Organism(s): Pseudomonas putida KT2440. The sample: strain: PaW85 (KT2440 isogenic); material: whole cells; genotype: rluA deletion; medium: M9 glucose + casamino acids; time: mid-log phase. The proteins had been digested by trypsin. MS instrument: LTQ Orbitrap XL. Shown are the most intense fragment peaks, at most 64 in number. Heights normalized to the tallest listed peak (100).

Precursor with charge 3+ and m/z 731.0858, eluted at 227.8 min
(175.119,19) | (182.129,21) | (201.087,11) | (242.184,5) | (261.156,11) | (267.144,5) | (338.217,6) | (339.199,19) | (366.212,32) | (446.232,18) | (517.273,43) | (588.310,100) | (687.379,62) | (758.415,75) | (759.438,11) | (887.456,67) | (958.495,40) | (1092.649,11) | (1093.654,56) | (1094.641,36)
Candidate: IKLPGGLLLAEQAEAVAAAAER
P(correct): 0.90
Elemental formula: C97H167N27O30
Calculated mass: 2190.2372 Da
Precursor error: -0.8 ppm
Cleavages seen: 9 of 21
From protein: Precorrin-3B synthase (cobG, Q88DJ6)
Observed mass: 2190.236 Da
Order not fixed by the main ion series: I1-K2, L3-Q12, A19-E21
Matched peaks:
y1 175.119
internal AE 201.087
b2 242.184
y4 446.232
y5 517.273
y6 588.310
y7 687.379
y8 758.415
y9 887.456
y10 958.495